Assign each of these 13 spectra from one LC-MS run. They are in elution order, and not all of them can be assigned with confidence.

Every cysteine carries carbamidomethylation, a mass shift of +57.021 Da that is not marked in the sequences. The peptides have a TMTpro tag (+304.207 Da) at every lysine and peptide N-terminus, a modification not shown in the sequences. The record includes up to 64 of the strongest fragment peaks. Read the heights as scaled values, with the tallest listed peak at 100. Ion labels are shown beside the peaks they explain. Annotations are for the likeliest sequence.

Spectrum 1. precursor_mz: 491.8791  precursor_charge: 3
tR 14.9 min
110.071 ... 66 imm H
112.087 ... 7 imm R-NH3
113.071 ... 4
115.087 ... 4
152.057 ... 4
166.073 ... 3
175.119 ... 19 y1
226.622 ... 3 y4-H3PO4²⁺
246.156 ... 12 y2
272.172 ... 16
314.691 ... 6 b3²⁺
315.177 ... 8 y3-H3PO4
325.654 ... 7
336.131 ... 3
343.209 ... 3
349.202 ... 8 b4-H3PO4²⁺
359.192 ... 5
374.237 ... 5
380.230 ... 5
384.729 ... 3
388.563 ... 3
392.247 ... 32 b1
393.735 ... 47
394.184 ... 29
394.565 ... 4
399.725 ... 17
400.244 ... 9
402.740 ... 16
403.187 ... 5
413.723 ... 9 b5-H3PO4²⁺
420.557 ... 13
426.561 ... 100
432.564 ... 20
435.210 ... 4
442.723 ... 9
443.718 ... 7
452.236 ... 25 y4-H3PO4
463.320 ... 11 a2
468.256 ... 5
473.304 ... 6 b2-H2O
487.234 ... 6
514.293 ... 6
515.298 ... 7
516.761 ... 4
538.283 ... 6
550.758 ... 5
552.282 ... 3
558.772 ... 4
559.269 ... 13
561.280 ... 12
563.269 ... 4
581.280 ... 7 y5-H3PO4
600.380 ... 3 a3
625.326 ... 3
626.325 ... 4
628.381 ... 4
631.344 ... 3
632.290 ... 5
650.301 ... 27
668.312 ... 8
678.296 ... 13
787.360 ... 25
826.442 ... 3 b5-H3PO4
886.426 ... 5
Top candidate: SVHS(ph)EHS(ph)AR
Conf.: 0.80
Lower-ranked matches: S(ph)VHSEHS(ph)AR (prob. 0.20)
The doubt is over which residue is modified.
Source protein: Protein transport protein Sec16A (SEC16A, O15027)

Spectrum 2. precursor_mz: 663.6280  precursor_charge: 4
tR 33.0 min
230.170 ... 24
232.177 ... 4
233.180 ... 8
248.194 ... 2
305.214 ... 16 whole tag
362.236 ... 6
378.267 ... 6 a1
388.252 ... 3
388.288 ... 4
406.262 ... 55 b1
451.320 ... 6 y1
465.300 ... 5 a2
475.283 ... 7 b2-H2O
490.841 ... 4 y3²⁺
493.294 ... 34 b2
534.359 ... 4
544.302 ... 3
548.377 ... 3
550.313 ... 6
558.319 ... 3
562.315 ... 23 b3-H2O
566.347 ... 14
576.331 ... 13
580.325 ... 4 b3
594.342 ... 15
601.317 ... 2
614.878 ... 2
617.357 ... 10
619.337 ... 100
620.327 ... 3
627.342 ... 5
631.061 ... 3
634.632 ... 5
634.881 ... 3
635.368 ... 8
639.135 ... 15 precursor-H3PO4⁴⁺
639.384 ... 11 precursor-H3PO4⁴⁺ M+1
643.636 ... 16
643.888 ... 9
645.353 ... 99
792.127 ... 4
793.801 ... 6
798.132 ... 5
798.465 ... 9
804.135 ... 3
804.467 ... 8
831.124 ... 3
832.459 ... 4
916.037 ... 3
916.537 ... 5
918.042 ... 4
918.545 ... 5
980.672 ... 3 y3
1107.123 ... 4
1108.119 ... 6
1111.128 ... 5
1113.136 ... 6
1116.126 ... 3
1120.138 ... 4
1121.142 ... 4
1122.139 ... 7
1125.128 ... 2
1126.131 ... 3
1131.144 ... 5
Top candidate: TSSPHKEES(ph)PKK
Conf.: 0.50
Lower-ranked matches: TSS(ph)PHKEESPKK (prob. 0.40)
The doubt is over which residue is modified.
Source protein: Poly(A) polymerase alpha (PAPOLA, P51003)

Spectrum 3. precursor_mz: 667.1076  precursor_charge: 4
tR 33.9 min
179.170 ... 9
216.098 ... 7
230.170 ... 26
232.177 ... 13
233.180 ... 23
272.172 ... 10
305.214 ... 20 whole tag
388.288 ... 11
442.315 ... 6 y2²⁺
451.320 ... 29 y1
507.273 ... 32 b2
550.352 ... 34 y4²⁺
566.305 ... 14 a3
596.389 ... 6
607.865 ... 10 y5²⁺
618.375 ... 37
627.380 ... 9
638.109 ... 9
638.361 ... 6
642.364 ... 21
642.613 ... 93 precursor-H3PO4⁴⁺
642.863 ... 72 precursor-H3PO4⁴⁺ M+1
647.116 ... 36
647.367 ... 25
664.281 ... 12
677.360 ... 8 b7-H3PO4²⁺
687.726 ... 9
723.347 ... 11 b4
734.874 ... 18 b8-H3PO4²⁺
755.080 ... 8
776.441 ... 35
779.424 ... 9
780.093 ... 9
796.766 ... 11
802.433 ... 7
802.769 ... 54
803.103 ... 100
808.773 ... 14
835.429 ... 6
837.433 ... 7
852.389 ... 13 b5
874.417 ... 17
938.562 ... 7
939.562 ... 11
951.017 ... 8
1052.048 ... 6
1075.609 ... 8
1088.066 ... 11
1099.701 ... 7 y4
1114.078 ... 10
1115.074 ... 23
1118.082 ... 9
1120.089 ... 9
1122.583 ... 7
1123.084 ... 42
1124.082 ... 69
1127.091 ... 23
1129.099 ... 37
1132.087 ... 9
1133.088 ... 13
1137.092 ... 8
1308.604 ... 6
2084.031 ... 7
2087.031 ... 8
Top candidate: SDSEEKS(ph)DSEKK
Conf.: 0.99
Lower-ranked matches: none
PTMs: phosphorylation on S7
Backbone bonds with an ion: 7 of 11
Source protein: Translocation protein SEC62 (SEC62, Q99442)

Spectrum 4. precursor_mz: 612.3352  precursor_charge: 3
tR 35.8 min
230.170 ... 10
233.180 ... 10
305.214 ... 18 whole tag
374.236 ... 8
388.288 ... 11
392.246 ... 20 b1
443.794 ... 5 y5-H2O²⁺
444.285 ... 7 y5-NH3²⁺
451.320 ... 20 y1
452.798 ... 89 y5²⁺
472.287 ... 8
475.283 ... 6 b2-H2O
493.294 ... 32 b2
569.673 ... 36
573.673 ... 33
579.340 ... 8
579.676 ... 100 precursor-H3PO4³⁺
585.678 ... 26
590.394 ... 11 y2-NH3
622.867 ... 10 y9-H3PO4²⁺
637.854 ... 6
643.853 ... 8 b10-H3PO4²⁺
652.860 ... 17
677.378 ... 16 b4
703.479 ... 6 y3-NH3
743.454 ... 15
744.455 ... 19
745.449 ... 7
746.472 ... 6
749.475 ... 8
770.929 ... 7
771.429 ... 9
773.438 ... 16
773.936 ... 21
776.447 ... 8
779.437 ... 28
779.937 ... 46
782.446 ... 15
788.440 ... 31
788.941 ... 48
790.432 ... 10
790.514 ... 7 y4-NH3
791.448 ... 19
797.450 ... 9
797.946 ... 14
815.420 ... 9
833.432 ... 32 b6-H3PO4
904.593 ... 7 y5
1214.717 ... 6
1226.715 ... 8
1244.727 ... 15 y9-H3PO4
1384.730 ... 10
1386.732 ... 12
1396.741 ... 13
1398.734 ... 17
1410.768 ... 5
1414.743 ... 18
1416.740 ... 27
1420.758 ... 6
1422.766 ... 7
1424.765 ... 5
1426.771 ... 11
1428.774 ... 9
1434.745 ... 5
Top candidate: STPSSS(ph)PSLRK
Conf.: 0.70
Lower-ranked matches: STPSS(ph)SPSLRK (prob. 0.25)
The doubt is over which residue is modified.
Source protein: Protein Aster-A (GRAMD1A, Q96CP6)

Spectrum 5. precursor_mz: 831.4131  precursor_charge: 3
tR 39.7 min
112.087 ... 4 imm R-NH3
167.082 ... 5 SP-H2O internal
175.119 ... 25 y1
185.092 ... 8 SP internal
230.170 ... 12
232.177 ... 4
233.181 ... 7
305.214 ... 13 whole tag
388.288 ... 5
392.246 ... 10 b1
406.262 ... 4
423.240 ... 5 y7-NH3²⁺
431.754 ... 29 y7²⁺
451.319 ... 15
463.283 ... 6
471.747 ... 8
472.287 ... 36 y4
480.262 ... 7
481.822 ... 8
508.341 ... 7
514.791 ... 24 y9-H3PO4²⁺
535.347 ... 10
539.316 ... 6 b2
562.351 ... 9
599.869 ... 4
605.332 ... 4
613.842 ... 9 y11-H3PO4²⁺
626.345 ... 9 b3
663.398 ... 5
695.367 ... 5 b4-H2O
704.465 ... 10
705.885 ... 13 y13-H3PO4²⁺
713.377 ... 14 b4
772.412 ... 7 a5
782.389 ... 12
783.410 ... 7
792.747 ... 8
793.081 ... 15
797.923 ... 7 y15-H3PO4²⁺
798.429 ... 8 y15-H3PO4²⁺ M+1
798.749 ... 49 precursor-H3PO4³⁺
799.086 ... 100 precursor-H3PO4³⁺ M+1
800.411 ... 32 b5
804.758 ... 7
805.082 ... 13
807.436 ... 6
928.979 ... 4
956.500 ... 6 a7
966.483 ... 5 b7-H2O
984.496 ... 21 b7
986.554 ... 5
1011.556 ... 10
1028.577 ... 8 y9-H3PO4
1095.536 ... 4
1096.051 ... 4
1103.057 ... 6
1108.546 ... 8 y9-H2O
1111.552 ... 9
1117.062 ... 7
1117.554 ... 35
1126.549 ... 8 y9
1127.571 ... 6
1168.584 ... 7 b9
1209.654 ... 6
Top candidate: SFSSSPSPSPTPS(ph)PHRPSIR
Conf.: 0.98
Lower-ranked matches: none
PTMs: phosphorylation on S13
Backbone bonds with an ion: 11 of 19
Source protein: Zinc finger CCCH domain-containing protein 18 (ZC3H18, Q86VM9)

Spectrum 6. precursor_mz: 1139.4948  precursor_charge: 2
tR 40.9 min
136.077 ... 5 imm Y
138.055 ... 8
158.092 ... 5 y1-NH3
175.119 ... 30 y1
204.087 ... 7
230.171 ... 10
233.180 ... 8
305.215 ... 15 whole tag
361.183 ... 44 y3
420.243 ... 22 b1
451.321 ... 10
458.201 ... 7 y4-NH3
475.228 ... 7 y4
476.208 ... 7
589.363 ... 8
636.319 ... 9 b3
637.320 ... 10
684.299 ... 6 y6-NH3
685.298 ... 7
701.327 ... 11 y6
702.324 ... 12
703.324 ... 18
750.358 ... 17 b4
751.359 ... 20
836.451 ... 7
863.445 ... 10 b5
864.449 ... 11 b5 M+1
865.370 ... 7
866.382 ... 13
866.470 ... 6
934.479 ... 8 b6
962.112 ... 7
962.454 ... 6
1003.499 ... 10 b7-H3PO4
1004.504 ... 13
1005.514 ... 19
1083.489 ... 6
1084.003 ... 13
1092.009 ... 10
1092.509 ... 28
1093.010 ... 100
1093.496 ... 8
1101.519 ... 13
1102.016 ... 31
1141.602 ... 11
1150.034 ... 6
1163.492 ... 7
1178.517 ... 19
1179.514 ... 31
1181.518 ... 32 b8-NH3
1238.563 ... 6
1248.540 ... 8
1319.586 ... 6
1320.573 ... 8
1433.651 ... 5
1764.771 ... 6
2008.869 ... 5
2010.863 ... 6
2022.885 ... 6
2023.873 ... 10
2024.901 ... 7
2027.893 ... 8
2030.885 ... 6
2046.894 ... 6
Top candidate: DSENLAS(ph)PSEYPENGER
Conf.: 0.80
Lower-ranked matches: DSENLASPS(ph)EYPENGER (prob. 0.15)
The doubt is over which residue is modified.
Source protein: Nuclear pore complex protein Nup98-Nup96 (NUP98, P52948)

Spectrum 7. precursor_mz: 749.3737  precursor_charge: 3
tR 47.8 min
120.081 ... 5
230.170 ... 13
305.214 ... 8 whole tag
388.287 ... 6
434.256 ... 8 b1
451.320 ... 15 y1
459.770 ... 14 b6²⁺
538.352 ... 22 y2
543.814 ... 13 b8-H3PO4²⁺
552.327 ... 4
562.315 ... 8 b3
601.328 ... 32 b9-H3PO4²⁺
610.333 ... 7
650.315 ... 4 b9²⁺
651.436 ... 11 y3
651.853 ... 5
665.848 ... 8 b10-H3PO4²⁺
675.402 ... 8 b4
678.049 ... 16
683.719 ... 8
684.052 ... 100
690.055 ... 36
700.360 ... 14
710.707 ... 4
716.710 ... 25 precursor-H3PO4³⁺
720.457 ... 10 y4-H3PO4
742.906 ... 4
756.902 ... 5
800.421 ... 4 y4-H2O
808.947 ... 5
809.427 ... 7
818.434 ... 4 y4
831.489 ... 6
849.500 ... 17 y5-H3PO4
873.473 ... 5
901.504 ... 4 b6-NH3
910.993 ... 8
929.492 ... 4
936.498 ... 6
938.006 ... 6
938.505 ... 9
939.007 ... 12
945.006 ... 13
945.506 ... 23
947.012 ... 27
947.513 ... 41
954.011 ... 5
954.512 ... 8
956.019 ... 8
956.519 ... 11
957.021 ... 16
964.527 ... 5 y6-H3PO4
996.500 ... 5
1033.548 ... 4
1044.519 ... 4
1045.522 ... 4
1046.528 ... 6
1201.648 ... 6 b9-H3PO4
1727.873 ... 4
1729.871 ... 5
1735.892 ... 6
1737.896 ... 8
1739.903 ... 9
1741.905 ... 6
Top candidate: EGALSRVS(ph)DES(ph)LSK
Conf.: 0.98
Lower-ranked matches: none
PTMs: phosphorylation on S8 and phosphorylation on S11
Backbone bonds with an ion: 9 of 13
Source protein: Sodium-dependent phosphate transporter 2 (SLC20A2, Q08357)

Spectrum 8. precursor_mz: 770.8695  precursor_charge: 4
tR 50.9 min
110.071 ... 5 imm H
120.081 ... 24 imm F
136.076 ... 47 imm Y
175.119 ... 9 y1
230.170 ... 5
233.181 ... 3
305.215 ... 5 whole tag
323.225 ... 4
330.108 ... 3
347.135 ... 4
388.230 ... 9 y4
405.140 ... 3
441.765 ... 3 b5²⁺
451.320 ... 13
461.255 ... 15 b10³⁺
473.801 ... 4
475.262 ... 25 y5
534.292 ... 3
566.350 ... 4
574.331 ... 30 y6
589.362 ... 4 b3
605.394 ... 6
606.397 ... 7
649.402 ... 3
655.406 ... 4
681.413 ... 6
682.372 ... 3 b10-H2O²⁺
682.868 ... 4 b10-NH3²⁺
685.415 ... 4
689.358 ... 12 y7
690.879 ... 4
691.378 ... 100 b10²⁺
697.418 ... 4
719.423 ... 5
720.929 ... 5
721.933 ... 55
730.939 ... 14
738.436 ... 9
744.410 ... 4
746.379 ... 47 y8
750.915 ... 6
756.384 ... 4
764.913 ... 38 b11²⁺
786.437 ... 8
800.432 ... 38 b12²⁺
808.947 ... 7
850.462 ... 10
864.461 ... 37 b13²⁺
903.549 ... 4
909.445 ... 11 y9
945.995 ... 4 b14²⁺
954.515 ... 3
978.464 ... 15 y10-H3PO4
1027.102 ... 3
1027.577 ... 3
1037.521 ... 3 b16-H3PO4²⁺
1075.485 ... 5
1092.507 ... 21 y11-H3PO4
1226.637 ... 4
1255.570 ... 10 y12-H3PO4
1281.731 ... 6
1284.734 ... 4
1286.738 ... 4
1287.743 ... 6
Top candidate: NGLHRPVSTDFAQYNS(ph)YGDVSGGVR
Conf.: 0.99
Lower-ranked matches: none
PTMs: phosphorylation on S16
Backbone bonds with an ion: 14 of 24
Source protein: Actin-binding LIM protein 1 (ABLIM1, O14639)

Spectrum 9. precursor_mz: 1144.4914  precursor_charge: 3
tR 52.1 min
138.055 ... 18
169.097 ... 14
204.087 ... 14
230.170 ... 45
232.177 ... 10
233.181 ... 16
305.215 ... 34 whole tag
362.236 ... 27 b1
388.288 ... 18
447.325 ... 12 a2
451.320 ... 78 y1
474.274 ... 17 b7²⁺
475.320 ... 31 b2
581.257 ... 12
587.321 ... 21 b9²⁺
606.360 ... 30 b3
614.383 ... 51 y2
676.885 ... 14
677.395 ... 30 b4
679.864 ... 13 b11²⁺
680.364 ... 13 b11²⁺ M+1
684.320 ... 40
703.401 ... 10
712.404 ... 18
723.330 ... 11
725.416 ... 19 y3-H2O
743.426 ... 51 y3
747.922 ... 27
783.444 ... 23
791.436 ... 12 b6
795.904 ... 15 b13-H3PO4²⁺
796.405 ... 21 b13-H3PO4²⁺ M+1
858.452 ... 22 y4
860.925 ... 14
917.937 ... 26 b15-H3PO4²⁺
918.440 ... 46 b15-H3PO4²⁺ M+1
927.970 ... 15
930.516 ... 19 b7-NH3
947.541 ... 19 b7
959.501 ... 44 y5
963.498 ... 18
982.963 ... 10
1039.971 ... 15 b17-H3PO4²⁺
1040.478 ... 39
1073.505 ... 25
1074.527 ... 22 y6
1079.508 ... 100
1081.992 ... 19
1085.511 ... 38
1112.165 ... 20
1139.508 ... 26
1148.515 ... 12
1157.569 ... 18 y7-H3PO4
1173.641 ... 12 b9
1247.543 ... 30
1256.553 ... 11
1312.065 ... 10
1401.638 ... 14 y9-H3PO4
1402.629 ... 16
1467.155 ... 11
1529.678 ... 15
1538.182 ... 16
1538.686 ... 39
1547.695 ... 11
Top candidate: GLMAGGRPEGQYS(ph)EDEDT(ph)DTDEYK
Conf.: 0.99
Lower-ranked matches: none
PTMs: phosphorylation on S13 and phosphorylation on T18
Backbone bonds with an ion: 14 of 23
Source protein: Chaperone Ric-8A (RIC8A, Q9NPQ8)

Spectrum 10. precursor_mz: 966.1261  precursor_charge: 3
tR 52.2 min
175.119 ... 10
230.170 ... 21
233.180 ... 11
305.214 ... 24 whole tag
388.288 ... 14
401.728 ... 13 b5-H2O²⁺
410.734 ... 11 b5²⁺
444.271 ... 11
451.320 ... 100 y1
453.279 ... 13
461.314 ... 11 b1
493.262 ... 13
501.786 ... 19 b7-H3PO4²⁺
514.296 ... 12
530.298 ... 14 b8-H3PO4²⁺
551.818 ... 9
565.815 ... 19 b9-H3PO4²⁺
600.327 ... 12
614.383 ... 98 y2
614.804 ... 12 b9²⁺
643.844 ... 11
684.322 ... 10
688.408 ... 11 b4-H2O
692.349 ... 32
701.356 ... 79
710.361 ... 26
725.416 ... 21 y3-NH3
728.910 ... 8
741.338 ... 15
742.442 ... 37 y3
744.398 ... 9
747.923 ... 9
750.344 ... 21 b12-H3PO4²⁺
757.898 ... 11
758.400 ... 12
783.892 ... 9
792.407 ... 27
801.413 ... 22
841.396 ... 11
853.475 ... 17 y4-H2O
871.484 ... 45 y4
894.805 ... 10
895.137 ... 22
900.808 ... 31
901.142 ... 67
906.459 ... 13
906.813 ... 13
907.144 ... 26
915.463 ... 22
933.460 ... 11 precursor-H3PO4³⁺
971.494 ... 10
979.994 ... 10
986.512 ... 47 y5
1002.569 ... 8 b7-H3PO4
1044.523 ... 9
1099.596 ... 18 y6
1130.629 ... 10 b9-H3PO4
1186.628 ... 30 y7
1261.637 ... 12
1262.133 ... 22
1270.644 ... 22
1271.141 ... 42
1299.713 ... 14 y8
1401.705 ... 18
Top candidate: RTGSNIS(ph)GASS(ph)DISLDEQYK
Conf.: 0.40
Lower-ranked matches: RTGSNIS(ph)GAS(ph)SDISLDEQYK (prob. 0.30); RTGS(ph)NISGASS(ph)DISLDEQYK (prob. 0.10); RTGS(ph)NISGAS(ph)SDISLDEQYK (prob. 0.10)
The doubt is over which residue is modified.
Source protein: Oxysterol-binding protein 1 (OSBP, P22059)

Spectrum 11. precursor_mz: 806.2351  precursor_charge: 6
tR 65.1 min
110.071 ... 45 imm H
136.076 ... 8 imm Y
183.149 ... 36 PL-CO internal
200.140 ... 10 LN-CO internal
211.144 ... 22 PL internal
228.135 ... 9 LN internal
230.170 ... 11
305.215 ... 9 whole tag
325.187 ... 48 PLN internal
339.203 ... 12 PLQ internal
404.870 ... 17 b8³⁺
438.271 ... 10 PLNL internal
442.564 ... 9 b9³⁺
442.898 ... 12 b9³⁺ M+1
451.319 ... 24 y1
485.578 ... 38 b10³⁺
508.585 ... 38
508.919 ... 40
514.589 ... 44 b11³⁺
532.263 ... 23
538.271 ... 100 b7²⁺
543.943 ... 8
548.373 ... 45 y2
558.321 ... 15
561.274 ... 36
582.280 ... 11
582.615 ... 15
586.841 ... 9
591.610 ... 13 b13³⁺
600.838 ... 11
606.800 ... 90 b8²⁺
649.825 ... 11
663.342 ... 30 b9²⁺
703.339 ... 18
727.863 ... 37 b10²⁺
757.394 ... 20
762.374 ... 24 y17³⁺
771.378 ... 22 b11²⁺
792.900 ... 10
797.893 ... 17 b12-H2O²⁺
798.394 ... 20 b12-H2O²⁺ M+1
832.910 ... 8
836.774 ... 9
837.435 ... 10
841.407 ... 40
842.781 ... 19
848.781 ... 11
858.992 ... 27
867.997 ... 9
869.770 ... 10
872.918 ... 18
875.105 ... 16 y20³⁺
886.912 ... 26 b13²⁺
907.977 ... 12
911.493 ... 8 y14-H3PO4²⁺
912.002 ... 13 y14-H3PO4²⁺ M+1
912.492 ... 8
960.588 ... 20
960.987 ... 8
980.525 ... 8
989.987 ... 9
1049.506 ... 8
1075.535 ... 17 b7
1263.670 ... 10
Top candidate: DREGPTDHLESACPLNLPLQNNHTAADMYLSPVRS(ph)PK
Conf.: 0.55
Lower-ranked matches: DREGPTDHLESACPLNLPLQNNHTAADMYLS(ph)PVRSPK (prob. 0.20); DREGPTDHLESACPLNLPLQNNHTAADMY(ph)LSPVRSPK (prob. 0.05); other (prob. 0.20)
The doubt is over which residue is modified.
Source protein: Retinoblastoma-associated protein (RB1, P06400)

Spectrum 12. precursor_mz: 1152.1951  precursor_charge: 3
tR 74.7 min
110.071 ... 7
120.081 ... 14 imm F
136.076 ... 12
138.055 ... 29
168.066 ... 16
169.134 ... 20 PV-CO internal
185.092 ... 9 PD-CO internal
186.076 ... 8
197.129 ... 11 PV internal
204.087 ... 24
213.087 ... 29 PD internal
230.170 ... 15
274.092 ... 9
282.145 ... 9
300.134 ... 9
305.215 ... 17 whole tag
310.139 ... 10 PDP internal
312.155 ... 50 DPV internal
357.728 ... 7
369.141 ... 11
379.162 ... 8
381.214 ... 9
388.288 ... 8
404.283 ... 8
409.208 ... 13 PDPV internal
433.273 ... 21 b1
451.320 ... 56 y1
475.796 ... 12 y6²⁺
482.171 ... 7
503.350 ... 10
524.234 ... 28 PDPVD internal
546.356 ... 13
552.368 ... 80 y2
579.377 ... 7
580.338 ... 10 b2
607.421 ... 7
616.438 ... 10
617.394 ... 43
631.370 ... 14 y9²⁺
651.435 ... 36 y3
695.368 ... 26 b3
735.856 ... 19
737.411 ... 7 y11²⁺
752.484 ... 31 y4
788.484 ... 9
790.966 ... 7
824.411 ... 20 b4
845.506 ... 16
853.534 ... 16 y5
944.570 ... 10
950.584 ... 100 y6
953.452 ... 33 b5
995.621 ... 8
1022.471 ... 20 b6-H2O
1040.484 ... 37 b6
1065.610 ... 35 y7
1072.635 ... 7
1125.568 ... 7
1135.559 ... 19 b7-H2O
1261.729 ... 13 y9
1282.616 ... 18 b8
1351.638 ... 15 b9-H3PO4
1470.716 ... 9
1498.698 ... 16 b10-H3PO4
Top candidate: QFDEESLES(ph)FSS(ph)MPDPVDPTTVTK
Conf.: 0.50
Lower-ranked matches: QFDEESLES(ph)FS(ph)SMPDPVDPTTVTK (prob. 0.40); QFDEESLESFS(ph)S(ph)MPDPVDPTTVTK (prob. 0.10)
The doubt is over which residue is modified.
Source protein: Pericentriolar material 1 protein (PCM1, Q15154)

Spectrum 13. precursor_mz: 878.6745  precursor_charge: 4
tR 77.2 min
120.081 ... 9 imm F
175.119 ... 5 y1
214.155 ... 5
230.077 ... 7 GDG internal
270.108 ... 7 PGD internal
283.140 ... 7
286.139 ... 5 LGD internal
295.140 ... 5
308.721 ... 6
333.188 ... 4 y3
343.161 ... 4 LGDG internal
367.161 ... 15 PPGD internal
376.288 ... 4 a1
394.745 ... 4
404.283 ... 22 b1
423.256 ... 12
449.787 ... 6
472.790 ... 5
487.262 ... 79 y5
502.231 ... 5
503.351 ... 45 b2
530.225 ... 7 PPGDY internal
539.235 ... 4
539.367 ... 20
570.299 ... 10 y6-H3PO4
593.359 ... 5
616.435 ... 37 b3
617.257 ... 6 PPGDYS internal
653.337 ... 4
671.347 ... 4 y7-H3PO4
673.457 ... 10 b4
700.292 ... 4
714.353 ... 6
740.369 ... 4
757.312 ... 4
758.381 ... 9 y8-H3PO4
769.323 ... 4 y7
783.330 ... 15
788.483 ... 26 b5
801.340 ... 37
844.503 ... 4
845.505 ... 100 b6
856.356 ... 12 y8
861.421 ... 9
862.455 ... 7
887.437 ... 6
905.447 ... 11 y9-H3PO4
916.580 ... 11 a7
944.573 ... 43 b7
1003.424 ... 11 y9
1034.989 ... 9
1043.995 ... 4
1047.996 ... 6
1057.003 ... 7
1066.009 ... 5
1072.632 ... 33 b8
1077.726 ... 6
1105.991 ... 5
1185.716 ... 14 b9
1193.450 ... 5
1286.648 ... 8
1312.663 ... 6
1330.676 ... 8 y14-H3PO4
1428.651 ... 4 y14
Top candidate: VVLGDGVQLPPGDYSTT(ph)PGGTLFSTT(ph)PGGTR
Conf.: 0.55
Lower-ranked matches: VVLGDGVQLPPGDYS(ph)TTPGGTLFSTT(ph)PGGTR (prob. 0.20); VVLGDGVQLPPGDYST(ph)TPGGTLFSTT(ph)PGGTR (prob. 0.15); VVLGDGVQLPPGDY(ph)STTPGGTLFSTT(ph)PGGTR (prob. 0.05)
The doubt is over which residue is modified.
Source protein: Eukaryotic translation initiation factor 4E-binding protein 1 (EIF4EBP1, Q13541)

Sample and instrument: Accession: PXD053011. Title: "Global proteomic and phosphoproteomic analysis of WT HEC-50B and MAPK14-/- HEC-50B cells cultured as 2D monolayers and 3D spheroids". Biological source: Homo sapiens. Conditions of this sample: strain: HEC-50B; material: cells; time: 12 days culture; extract: phosphopeptides (Fe-NTA enrichment); mixed conditions: wild type and MAPK14 knockout, 2D monolayer and 3D spheroid; fraction: 1. Protein digestion was performed with trypsin. The instrument in this experiment was Orbitrap Exploris 480; ions were fragmented by HCD.